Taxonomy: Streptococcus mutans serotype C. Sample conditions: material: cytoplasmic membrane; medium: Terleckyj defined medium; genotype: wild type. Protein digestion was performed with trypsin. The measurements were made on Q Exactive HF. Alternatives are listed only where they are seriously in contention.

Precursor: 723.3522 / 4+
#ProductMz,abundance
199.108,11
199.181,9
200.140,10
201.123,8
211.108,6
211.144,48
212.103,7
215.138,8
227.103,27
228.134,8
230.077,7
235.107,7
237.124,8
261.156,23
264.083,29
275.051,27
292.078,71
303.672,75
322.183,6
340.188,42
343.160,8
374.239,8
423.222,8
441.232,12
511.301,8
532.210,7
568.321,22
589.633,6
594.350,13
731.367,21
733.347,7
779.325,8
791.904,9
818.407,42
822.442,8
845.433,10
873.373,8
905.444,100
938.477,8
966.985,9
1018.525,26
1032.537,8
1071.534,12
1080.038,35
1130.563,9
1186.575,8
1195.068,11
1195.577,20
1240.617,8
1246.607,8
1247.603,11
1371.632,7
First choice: no peptide assigned